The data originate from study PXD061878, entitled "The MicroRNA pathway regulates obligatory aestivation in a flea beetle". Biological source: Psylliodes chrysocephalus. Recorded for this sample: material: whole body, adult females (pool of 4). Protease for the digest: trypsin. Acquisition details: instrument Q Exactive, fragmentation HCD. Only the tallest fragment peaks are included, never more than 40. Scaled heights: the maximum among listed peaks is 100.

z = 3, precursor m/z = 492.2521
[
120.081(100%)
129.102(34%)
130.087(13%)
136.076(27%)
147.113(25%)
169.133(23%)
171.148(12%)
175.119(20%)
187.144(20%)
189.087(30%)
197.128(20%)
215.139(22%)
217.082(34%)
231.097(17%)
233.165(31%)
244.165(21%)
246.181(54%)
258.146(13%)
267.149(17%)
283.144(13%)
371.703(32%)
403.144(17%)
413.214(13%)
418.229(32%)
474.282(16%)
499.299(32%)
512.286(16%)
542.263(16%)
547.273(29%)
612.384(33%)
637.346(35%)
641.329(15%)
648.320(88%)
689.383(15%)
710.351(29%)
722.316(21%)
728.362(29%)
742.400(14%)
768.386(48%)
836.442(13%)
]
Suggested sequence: VPPFAESVTEGDVK
Conf.: 0.98
Formula: C66H103N15O23 | Calculated mass: 1473.7351 Da | Precursor error: -0.4 ppm | Explained intensity: 57% | Bond coverage: 9 of 13 | From protein: Dihydrolipoyllysine-residue succinyltransferase component of 2-oxoglutarate dehydrogenase complex, mitochondrial (PSYICH_LOCUS15619, A0A9P0DBL7) | Location: 85-98 | Species: Psylliodes chrysocephalus | Observed mass: 1473.734 Da
Assigned peaks: 120.08 = immonium F, 129.10 = y1-H2O, 130.09 = y1-NH3, 147.11 = y1, 169.13 = a2, 189.09 = int. ES-CO, 197.13 = b2, 217.08 = int. ES, 231.10 = int. TE, 246.18 = y2, 403.14 = int. TEGD, 418.23 = y4, 512.29 = b5, 542.26 = int. PPFAE, 547.27 = y5, 641.33 = b6, 648.32 = y6, 710.35 = b7-H2O, 728.36 = b7